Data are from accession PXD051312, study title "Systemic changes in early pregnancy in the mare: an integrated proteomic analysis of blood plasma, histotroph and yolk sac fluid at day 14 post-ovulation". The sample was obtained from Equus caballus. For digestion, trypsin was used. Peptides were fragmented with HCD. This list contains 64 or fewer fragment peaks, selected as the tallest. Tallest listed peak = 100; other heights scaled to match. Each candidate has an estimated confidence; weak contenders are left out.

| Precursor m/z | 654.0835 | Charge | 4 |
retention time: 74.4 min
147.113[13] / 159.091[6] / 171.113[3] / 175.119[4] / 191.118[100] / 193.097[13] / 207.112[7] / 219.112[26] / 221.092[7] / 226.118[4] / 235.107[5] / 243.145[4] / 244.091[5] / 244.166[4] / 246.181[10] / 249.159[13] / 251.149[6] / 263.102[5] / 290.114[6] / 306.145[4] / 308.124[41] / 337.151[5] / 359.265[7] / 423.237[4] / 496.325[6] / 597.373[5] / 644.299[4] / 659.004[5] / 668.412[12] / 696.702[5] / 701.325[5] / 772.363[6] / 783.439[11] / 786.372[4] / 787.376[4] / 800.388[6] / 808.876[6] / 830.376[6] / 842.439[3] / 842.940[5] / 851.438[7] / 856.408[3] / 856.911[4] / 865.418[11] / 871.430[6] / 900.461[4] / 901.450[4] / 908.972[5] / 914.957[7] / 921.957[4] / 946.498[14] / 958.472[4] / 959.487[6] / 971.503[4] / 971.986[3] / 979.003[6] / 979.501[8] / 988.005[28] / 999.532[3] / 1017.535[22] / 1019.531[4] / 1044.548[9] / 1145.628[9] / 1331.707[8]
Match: AFSGYLGTDQNKWKAYDATHLVK
Chance of being right: 99%
Mods: none
Mass error: +1.0 ppm
Matched intensity: 76%
Bonds covered: 17 of 22
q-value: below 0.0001
Order taken from the database: A1-F2, G4-Y5, D9-K12
Annotated peaks:
147.11,y_1+
159.09,W immonium
171.11,LG internal
191.12,a_2+
193.10,GY-CO internal
207.11,FS-CO internal
219.11,b_2+
221.09,GY internal
235.11,FS internal
243.15,NK internal
244.09,DQ internal
246.18,y_2+
251.15,HL internal
290.11,SGY-H2O internal
306.15,b_3+
308.12,SGY internal
359.27,y_3+
423.24,ATHL internal
496.33,y_4+
597.37,y_5+
659.00,y_17+++
668.41,y_6+
696.70,y_18+++
783.44,y_7+
842.94,y_14-NH3++
900.46,y_15-NH3++
908.97,y_15++
946.50,y_8+
959.49,y_16++
979.00,y_17-H2O++
979.50,y_17-NH3++
988.01,y_17++
999.53,y_9-H2O+
1017.54,y_9+
1044.55,y_18++
1145.63,y_10+
1331.71,y_11+